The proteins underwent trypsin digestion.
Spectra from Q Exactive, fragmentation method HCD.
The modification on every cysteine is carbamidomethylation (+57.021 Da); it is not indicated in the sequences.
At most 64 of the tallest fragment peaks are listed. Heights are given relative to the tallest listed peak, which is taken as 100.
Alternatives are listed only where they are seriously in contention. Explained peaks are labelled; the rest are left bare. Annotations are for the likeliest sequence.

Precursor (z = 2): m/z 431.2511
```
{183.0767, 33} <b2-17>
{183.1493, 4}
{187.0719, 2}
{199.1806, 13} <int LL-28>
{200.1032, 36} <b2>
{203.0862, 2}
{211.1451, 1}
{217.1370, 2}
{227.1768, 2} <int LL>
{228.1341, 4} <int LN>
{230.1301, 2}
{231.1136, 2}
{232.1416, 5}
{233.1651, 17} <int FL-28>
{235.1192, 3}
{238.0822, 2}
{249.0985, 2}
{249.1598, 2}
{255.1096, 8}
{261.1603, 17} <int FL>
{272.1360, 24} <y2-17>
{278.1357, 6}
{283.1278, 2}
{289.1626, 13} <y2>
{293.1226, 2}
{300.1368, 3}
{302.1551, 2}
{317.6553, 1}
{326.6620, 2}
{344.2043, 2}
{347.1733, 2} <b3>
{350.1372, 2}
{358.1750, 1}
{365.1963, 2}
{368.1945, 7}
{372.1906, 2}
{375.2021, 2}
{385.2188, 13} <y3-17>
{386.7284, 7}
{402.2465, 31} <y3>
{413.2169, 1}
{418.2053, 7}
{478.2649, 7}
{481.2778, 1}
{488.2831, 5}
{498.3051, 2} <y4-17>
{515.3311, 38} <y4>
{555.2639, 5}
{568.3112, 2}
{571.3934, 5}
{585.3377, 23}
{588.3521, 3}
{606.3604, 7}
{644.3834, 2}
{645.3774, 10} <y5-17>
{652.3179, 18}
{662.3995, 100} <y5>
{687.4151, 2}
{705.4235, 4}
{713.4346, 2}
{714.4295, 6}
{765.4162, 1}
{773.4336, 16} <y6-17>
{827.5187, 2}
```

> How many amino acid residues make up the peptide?
It contains 7 residues.

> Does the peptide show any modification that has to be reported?
No, nothing to report.

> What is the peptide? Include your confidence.
AQFLLNR
ID confidence: 95%

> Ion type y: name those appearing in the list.
y2, y3, y4 and y5.

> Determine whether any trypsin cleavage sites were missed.
Missed sites: 0.

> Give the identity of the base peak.
The m/z 662.3995 peak is y5, meaning the last 5 residues (FLLNR), charge 1+.

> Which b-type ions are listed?
b2 and b3.